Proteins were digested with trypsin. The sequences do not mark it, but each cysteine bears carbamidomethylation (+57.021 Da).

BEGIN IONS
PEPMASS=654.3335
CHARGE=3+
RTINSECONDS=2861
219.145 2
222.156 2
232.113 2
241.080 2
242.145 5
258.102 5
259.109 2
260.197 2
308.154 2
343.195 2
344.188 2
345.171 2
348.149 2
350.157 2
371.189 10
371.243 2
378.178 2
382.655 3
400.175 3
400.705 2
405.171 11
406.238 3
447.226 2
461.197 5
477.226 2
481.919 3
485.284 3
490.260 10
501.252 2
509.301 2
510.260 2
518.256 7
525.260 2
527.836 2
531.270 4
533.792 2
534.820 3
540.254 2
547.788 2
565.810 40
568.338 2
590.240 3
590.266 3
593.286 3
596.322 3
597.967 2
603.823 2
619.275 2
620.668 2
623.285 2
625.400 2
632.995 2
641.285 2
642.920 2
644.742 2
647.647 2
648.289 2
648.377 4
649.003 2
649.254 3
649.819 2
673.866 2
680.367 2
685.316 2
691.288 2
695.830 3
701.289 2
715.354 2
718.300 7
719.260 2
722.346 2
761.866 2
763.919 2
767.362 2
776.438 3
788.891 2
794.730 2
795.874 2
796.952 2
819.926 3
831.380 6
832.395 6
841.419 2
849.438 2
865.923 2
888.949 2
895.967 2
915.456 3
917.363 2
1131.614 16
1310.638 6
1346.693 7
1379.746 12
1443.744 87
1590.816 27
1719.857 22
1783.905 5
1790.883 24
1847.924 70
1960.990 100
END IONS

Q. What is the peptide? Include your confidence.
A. IGAEFPTDPKEQLM[+15.9949]GAIK
Estimated probability: 99%

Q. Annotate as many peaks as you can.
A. y2 at 260.197 | a4 at 343.195 | b4 at 371.189 | b5 at 518.256 | y10^2+ at 565.810 | b11^2+ at 593.286 | y6 at 648.377 | y12^2+ at 673.866 | y7 at 776.438 | b8 at 831.380 | y16^2+ at 895.967 | y17-18^2+ at 915.456 | y12 at 1346.693 | y13-64 at 1379.746 | y13 at 1443.744 | y14 at 1590.816 | y15 at 1719.857 | y17-64 at 1783.905 | y16 at 1790.883 | y17 at 1847.924 | precursor at 1960.990

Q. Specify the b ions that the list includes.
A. b4, b5, b8 and b11.

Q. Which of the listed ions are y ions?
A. y2, y6, y7, y10, y12, y13, y14, y15, y16 and y17.

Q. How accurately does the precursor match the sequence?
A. The mass error is -9.6 ppm, as the calculated m/z is 654.3398.